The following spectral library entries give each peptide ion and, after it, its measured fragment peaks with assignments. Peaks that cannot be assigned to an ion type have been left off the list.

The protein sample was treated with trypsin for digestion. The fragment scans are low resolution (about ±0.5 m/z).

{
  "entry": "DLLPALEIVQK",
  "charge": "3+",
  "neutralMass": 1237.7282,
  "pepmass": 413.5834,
  "ions": {"147.2": [3, "y1"], "201.2": [10, "a2"], "229.1": [14, "b2"], "244.3": [11, "y4 2+"], "275.3": [4, "y2"], "308.8": [14, "y5 2+"], "312.3": [5, "b6 2+"], "342.4": [5, "b3"], "365.5": [6, "y6 2+"], "374.3": [11, "y3"], "377.0": [19, "b7 2+"], "433.5": [9, "b8 2+"], "449.4": [15, "y8 2+"], "483.0": [16, "b9 2+"], "487.4": [22, "y4"], "488.3": [8, "y4 M+1"], "506.0": [100, "y9 2+"], "510.4": [27, "b5"], "511.3": [4, "b5 M+1"], "546.8": [9, "b10 2+"], "616.4": [28, "y5"], "617.5": [4, "y5 M+1"], "623.5": [8, "b6"], "752.6": [6, "b7"], "865.6": [4, "b8"]}
}
Estimated probability: 99%